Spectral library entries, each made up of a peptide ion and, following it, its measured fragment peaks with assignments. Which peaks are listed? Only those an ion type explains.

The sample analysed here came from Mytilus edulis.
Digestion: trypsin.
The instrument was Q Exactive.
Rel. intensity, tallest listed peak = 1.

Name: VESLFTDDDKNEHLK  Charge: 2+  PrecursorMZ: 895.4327
Mz=129.102 | I=0.15 | ann=y1-H2O
Mz=130.086 | I=0.06 | ann=y1-NH3
Mz=147.113 | I=0.11 | ann=y1
Mz=201.122 | I=0.43 | ann=a2
Mz=229.118 | I=0.80 | ann=b2
Mz=260.196 | I=0.11 | ann=y2
Mz=298.138 | I=0.51 | ann=b3-H2O
Mz=316.149 | I=0.52 | ann=b3
Mz=397.257 | I=0.18 | ann=y3
Mz=401.236 | I=0.08 | ann=a4
Mz=429.237 | I=0.08 | ann=b4
Mz=681.319 | I=0.33 | ann=y11++
Mz=768.431 | I=0.16 | ann=y6
Mz=781.371 | I=0.13 | ann=y13++
Mz=845.898 | I=0.14 | ann=y14++
Mz=883.468 | I=0.34 | ann=y7
Mz=886.417 | I=0.18 | ann=parent-H2O++
Mz=1113.510 | I=0.18 | ann=y9
Mz=1196.540 | I=0.11 | ann=y10-H2O
Mz=1214.571 | I=1.00 | ann=y10
Mz=1361.634 | I=0.84 | ann=y11
Mz=1393.611 | I=0.10 | ann=b12
Confidence: 0.99

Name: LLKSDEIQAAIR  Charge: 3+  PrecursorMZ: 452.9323
Mz=101.071 | I=0.34 | ann=imm Q
Mz=102.055 | I=0.12 | ann=imm E
Mz=158.092 | I=0.16 | ann=y1-NH3
Mz=175.118 | I=0.86 | ann=y1
Mz=199.180 | I=0.24 | ann=a2
Mz=227.175 | I=0.10 | ann=b2
Mz=271.174 | I=0.17 | ann=y2-NH3
Mz=288.202 | I=0.26 | ann=y2
Mz=314.099 | I=0.03 | ann=int(SDE-H2O)
Mz=331.160 | I=0.07 | ann=int(KSD)
Mz=332.107 | I=0.13 | ann=int(SDE)
Mz=342.210 | I=0.07 | ann=y3-NH3
Mz=359.239 | I=0.41 | ann=y3
Mz=430.276 | I=1.00 | ann=y4
Mz=444.246 | I=0.06 | ann=int(LKSD)
Mz=445.189 | I=0.07 | ann=int(SDEI)
Mz=460.203 | I=0.18 | ann=int(KSDE)
Mz=541.308 | I=0.49 | ann=y5-NH3
Mz=557.324 | I=0.20 | ann=b5
Mz=558.334 | I=0.84 | ann=y5
Mz=668.357 | I=0.08 | ann=b6-H2O
Mz=671.417 | I=0.04 | ann=y6
Mz=686.369 | I=0.49 | ann=b6
Mz=799.446 | I=0.09 | ann=b7
Mz=1002.517 | I=0.08 | ann=y9
Confidence: 0.99